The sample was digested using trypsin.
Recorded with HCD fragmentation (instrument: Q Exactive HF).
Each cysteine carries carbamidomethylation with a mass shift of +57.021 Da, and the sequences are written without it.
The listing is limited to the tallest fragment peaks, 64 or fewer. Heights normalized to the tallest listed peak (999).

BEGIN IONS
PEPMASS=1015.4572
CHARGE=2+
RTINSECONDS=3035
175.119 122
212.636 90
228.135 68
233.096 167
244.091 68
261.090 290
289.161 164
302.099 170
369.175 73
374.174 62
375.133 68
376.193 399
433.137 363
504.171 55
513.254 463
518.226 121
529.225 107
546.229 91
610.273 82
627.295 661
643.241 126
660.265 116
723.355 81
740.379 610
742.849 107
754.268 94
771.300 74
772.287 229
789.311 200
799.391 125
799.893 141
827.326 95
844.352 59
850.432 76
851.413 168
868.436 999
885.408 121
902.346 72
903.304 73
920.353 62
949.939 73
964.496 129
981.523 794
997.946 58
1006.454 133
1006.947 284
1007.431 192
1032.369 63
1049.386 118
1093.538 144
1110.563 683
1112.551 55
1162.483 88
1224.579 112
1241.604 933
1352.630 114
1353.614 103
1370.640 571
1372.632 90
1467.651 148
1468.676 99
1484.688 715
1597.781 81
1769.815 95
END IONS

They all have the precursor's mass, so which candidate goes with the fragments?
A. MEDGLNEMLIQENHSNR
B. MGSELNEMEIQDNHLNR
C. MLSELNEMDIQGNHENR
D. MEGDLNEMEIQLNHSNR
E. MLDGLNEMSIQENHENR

Answer: D

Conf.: almost certain
Fragment assignments: 175.12 y1 | 228.14 int LN | 233.10 a2 | 244.09 int NE | 261.09 b2 | 289.16 y2 | 302.10 int EGD | 374.17 int MEI | 375.13 int NEM | 376.19 y3 | 433.14 b4 | 504.17 int NEME | 513.25 y4 | 518.23 a5 | 546.23 b5 | 610.27 y5-17 | 627.30 y5 | 643.24 b6-17 | 660.27 b6 | 723.36 y6-17 | 740.38 y6 | 742.85 y12^2 | 771.30 b7-18 | 772.29 b7-17 | 789.31 b7 | 799.39 y13^2 | 799.89 y13^2 iso1 | 850.43 y7-18 | 851.41 y7-17 | 868.44 y7 | 885.41 y15^2 | 902.35 b8-18 | 920.35 b8 | 949.94 y16^2 | 964.50 y8-17 | 981.52 y8 | 1006.45 precursor-18^2 | 1006.95 precursor-17^2 | 1032.37 b9-17 | 1049.39 b9 | 1093.54 y9-17 | 1110.56 y9 | 1162.48 b10 | 1224.58 y10-17 | 1241.60 y10 | 1352.63 y11-18 | 1353.61 y11-17 | 1370.64 y11 | 1467.65 y12-17 | 1484.69 y12 | 1597.78 y13 | 1769.82 y15